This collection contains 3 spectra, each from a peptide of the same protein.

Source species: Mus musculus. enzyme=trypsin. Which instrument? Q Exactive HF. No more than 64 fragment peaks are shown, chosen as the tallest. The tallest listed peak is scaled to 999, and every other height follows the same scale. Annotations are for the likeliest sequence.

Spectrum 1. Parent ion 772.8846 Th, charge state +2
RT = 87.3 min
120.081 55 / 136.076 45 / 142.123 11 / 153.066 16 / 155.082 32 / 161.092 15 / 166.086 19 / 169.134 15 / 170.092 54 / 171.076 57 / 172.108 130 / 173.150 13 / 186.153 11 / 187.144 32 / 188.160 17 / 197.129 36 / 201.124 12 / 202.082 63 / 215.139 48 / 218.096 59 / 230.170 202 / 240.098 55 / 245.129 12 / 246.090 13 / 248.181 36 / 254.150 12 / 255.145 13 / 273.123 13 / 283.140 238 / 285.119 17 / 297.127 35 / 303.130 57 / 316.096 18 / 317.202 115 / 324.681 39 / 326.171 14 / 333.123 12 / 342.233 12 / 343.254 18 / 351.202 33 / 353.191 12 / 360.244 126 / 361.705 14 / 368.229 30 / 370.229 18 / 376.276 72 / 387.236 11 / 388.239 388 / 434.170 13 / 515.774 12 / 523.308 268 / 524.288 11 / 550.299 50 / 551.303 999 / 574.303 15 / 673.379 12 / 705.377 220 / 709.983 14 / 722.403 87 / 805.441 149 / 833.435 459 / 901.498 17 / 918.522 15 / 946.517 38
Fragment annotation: 166.086 y1 | 297.127 y2 | 317.202 b1 | 388.239 b2 | 551.303 b3 | 705.377 b5 | 833.435 b6 | 946.517 b7 | 370.229 b2-H2O | 360.244 a2 | 523.308 a3 | 805.441 a6 | 918.522 a7 | 155.082 int. PG | 187.144 int. IT-CO | 197.129 int. IT-H2O | 202.082 int. SN | 215.139 int. IT | 218.096 int. NM-CO | 246.090 int. NM | 283.140 int. PGQ | 285.119 int. TSN-H2O | 303.130 int. TSN | 333.123 int. SNM | 434.170 int. TSNM | 120.081 imm F | 136.076 imm Y | 230.170 cleaved tag
Proposed peptides:
#1 [TMT6plex]-SAYPGQITSNMF (99%)

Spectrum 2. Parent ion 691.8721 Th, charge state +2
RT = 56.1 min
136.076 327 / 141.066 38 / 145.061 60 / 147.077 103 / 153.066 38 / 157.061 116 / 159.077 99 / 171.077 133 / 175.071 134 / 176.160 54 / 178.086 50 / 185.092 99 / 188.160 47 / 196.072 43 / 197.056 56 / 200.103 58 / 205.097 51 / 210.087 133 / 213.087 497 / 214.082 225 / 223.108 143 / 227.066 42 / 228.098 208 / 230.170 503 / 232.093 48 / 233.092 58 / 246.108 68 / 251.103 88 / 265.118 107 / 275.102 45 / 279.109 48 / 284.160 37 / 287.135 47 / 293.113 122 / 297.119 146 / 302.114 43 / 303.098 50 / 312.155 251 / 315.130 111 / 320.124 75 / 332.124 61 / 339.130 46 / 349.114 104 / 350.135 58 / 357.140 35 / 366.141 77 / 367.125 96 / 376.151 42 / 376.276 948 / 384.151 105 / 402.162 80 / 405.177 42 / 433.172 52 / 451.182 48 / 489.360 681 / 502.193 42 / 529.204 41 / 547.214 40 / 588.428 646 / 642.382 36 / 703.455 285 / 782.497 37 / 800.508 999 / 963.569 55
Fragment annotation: 376.276 y1 | 489.360 y2 | 588.428 y3 | 703.455 y4 | 800.508 y5 | 963.569 y6 | 175.071 b2 | 232.093 b3 | 782.497 y5-H2O | 157.061 b2-H2O | 214.082 b3-H2O | 315.130 b4-H2O | 402.162 b5-H2O | 147.077 a2 | 141.066 int. GT-H2O | 145.061 int. SG | 159.077 int. GT | 185.092 int. PD-CO | 213.087 int. PD | 223.108 int. SY-CO | 228.098 int. SGT-H2O | 233.092 int. SY-H2O | 246.108 int. SGT | 251.103 int. SY | 312.155 int. PDV | 376.151 int. YPD | 136.076 imm Y | 230.170 cleaved tag
Proposed peptides:
#1 SSGTSYPDVLK[TMT6plex] (99%)

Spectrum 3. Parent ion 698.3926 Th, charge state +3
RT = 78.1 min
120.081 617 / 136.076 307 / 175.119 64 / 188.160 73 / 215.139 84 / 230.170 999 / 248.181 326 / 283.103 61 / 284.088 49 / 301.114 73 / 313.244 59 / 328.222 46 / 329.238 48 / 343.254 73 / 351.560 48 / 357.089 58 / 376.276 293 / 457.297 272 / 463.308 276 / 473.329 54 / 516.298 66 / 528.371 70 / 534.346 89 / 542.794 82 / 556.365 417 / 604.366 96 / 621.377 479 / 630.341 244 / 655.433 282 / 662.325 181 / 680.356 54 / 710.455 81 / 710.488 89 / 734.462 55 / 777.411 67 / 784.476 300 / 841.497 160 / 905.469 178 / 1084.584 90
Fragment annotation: 376.276 y1 | 463.308 y2 | 534.346 y3 | 621.377 y4 | 734.462 y5 | 343.254 b1 | 457.297 b2 | 556.365 b3 | 655.433 b4 | 784.476 b5 | 841.497 b6 | 1084.584 b8 | 528.371 a3 | 283.103 int. EGN-H2O | 301.114 int. EGN | 120.081 imm F | 230.170 cleaved tag
Proposed peptides:
#1 [TMT6plex]-INVVEGNEQFISASK[TMT6plex] (99%)

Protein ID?
Serine protease 1 (PRSS1, P00760, Bos taurus).

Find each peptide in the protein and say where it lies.
INVVEGNEQFISASK (78-92), SSGTSYPDVLK (149-159), SAYPGQITSNMF (173-184).

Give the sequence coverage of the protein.
38/246 residues (15%).